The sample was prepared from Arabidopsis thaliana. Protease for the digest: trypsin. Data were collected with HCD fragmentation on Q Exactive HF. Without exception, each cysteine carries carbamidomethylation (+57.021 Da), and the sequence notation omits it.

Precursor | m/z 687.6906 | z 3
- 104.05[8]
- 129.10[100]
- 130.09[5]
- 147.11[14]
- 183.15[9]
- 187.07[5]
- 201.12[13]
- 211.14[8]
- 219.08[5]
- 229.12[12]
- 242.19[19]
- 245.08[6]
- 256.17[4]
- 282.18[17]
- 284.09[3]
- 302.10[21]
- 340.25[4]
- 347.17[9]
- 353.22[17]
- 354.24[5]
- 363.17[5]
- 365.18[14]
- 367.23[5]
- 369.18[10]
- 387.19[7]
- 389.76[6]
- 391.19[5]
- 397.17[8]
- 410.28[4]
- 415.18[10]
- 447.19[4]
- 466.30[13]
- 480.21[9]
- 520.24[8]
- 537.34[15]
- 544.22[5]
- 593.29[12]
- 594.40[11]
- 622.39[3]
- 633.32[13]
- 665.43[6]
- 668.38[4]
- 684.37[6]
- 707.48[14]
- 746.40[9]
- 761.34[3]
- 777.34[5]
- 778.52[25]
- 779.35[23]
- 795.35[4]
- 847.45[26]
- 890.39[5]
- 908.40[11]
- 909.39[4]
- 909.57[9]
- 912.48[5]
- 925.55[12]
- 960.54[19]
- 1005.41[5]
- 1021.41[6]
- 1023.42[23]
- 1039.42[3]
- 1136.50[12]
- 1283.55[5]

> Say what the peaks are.
147.11: y_1 +K
365.18: y_2 +W(diox)
480.21: y_3 +D
593.29: y_4 +L
779.35: y_6 +GE
908.40: y_7 +E
1023.42: y_8 +D
1136.50: y_9 +I
1283.55: y_10 +M(ox)
242.19: b_2 +IK
594.40: b_6
707.48: b_7 +L
354.24: b_7 2+
778.52: b_8 +A
389.76: b_8 2+
925.55: b_9 +M(ox)
129.10: y_1-H2O
130.09: y_1-NH3
347.17: y_2-H2O
761.34: y_6-H2O
890.39: y_7-H2O
1005.41: y_8-H2O
256.17: internal LAA
282.18: internal PLA
284.09: internal DEG-H2O
302.10: internal DEG
353.22: internal PLAA
410.28: internal KPLA
415.18: internal IDEG
447.19: internal LDW(diox)
466.30: internal PLAAL
537.34: internal PLAALA
104.05: immonium M

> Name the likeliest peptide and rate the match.
IKPLAALAM(ox)IDEGELDW(diox)K
Est. probability: 90%

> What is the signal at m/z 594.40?
The peak at m/z 594.40 is assigned to b_6, which represents the first 6 residues (IKPLAA), charge 1+.

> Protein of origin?
Soluble inorganic pyrophosphatase 6, chloroplastic (PPA6, Q9LXC9), residues 195 to 212; number of other genes with the same peptide: 1.

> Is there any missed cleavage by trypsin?
None present.

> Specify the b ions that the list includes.
b2, b6, b7, b8 and b9.